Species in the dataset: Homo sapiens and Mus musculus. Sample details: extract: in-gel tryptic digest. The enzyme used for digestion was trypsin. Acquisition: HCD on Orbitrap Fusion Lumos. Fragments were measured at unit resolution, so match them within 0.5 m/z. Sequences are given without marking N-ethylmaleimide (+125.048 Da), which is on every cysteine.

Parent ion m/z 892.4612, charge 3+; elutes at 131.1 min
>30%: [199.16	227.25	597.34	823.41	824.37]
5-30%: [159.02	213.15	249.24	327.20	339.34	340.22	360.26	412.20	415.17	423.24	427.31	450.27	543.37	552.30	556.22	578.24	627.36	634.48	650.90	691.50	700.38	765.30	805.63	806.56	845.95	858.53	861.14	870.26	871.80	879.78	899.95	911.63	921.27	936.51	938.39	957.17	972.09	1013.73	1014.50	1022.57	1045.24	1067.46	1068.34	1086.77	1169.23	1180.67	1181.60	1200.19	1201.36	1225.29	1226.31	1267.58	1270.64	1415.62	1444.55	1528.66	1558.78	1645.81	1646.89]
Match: ILLYETALLSSGFSLEDPQTHANR
Conf.: 0.99
Molecular formula: C119H187N31O39; Calculated mass: 2674.3602 Da; Matched intensity: 48%; Neutral mass: 2674.362 Da; Termini: one end was not made by the enzyme; Residues the ladder does not order: L3-E5, S11-F13, P18-T20, A22-R24
Annotated peaks: y7 823.41, b2 227.25, a2 199.16, y7 isotope 824.37, y8 938.39, y9 1067.46, y18++ 972.09, y22++ 1225.29, y17++ 936.51, y16++ 879.78, y10 1180.67, y19++ 1022.57, y4++ 249.24, y11 1267.58, y14 1558.78, y15 1645.81, y15 isotope 1646.89, y10 isotope 1181.60, y11++ 634.48, y9 isotope 1068.34, y3 360.26, y7++ 412.20